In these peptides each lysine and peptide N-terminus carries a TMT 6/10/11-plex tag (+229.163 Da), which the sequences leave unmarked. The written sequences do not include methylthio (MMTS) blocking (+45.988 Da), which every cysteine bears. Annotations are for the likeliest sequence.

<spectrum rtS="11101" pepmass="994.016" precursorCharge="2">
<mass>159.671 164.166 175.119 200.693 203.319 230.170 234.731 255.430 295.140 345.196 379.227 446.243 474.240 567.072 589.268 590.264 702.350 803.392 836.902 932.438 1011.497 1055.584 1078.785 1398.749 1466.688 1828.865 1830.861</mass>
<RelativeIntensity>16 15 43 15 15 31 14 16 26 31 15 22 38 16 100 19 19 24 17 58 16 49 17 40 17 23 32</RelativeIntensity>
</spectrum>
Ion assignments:
* 589.27 = b3
* 932.44 = b6
* 1055.58 = y10
* 175.12 = y1
* 1398.75 = y13
* 474.24 = b2
* 230.17 = whole tag
* 345.20 = b1
* 803.39 = b5
* 702.35 = b4
* 1011.50 = b7-H2O
Likeliest peptide: DEDITEPQSILAAAER
Assignment confidence: 99%
Molecular formula: C81[13C]4H140N21[15N]O32 | Calculated mass: 1986.0109 Da | Share of listed intensity explained: 60% | Species: Oryctolagus cuniculus

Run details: Sample species: Oryctolagus cuniculus. LV myocardium lysed in SDC/urea, TCEP/MMTS, acetone precipitation, Lys-C/trypsin digestion, TMT 10-plex labelling and pooling, high-pH reversed-phase fractionation, microflow (HALO C18, 1 mm) or nanoflow LC on Q Exactive Plus, positive mode MS2. Conditions of this sample: strain: New Zealand White; material: left ventricular myocardium; tmt channels: daunorubicin-treated and saline control, 3 animals each. Digestion was done with trypsin. The data were collected using HCD fragmentation.